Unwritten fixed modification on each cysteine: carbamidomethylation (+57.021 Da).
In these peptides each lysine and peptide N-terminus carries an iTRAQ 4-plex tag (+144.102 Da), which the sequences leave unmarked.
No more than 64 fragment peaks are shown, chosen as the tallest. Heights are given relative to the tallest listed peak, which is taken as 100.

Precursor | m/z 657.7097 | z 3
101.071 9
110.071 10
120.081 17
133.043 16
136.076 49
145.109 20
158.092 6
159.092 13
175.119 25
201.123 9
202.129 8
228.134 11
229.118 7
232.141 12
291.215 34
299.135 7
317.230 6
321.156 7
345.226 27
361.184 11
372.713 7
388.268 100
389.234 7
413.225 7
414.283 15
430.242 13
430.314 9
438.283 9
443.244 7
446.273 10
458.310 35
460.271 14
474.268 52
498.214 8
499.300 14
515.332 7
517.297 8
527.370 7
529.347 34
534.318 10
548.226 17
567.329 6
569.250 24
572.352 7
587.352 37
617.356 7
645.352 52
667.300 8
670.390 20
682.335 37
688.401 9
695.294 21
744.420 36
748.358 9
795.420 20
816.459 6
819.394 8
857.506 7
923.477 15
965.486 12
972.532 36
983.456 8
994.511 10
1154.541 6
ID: MIAGQVLDINLAAEPK - firm
Elemental formula: C82[13C]6H151N21[15N]2O25S | Monoisotopic mass: 1970.1114 Da | Mass error: -2.1 ppm | Bond coverage: 9 of 15 | Species: Mus musculus
Assigned peaks: 291.215 y1+ | 388.268 y2+ | 389.234 b2+ | 460.271 b3+ | 517.297 b4+ | 645.352 b5+ | 744.420 b6+ | 857.506 b7+ | 972.532 b8+ | 499.300 y3-H2O+ | 617.356 a5+ | 101.071 Imm-Q | 145.109 cleaved tag

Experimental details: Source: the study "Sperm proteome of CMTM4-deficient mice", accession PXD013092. Derived from Mus musculus. Conditions of this sample: material: sperm; itraq mix: Cmtm4 knockout and wild type. Digestion was done with trypsin. These spectra were measured on Q Exactive.